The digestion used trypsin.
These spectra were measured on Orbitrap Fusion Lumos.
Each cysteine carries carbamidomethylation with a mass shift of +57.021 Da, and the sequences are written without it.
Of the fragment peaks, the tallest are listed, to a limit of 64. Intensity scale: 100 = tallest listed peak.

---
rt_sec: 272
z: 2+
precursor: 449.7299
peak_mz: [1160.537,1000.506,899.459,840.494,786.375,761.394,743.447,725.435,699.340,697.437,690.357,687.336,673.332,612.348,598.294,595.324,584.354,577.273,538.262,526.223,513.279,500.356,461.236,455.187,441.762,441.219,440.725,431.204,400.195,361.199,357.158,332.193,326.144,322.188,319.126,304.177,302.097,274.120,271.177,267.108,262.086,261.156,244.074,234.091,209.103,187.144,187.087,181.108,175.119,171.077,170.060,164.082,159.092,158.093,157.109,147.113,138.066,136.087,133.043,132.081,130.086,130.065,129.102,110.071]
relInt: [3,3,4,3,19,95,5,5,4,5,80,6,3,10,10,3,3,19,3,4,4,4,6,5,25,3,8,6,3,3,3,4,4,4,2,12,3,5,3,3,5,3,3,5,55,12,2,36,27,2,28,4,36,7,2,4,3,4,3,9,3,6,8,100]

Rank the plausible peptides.
HALESWR
Confidence: confident
Also possible: nothing close

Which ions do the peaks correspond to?
110.071 is immonium H; 157.109 is y1-H2O; 158.093 is y1-NH3; 159.092 is immonium W; 175.119 is y1; 181.108 is a2; 209.103 is b2; 274.120 is internal SW; 304.177 is b3-H2O; 322.188 is b3; 361.199 is y2; 431.204 is y3-NH3; 440.725 is precursor-H2O++; 441.219 is precursor-NH3++; 538.262 is b5; 577.273 is y4; 673.332 is y5-NH3; 690.357 is y5; 761.394 is y6

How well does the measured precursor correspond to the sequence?
The error is -0.5 ppm, given a calculated m/z of 449.7301.

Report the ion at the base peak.
The signal at m/z 110.071 corresponds to immonium H, namely the immonium ion of histidine.

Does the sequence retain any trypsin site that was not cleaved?
No missed sites.